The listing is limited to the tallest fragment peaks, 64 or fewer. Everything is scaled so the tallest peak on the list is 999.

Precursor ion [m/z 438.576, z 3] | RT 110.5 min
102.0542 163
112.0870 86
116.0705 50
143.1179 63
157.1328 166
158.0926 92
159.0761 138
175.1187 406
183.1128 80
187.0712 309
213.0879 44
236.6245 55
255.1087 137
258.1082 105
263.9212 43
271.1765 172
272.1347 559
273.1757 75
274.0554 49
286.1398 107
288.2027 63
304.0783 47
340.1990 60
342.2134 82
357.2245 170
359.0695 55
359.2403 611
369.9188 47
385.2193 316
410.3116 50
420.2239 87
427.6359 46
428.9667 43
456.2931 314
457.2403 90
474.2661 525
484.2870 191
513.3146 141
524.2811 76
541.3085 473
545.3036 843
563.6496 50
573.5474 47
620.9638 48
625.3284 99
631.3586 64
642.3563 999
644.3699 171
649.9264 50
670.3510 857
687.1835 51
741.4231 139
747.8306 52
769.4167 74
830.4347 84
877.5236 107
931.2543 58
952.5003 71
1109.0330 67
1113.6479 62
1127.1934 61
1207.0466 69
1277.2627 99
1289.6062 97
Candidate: RDIVGEVADAIR 0.99
Mods: none | Matched intensity: 79% | Source protein: alpha-L-fucosidase (MGAL_10B060485, A0A8B6HR56) | Position in protein: 405-416
Fragment assignments: {"102.0542": "Imm-E", "112.0870": "Imm-R-17", "158.0926": "y1-17", "159.0761": "int GE-28", "175.1187": "y1", "187.0712": "int GE", "255.1087": "b2-17", "258.1082": "int ADA", "271.1765": "y2-17", "272.1347": "b2", "286.1398": "int VGE", "288.2027": "y2", "342.2134": "y3-17", "357.2245": "a3", "359.2403": "y3", "385.2193": "b3", "456.2931": "a4", "457.2403": "y4-17", "474.2661": "y4", "484.2870": "b4", "513.3146": "a5", "524.2811": "b5-17", "541.3085": "b5", "545.3036": "y5", "642.3563": "a6", "644.3699": "y6", "670.3510": "b6", "741.4231": "a7", "769.4167": "b7", "830.4347": "y8"}

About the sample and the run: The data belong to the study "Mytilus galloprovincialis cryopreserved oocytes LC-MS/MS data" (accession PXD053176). The sample was sourced from Mytilus galloprovincialis. Recorded for this sample: material: oocytes; multiplexed conditions: seawater control, DMSO 1.5 M, ethylene glycol 1.5 M, each cryoprotectant with flash freezing or monitored slow freezing; fraction: 1. The digesting enzyme was trypsin. Source instrument: LTQ Orbitrap Elite.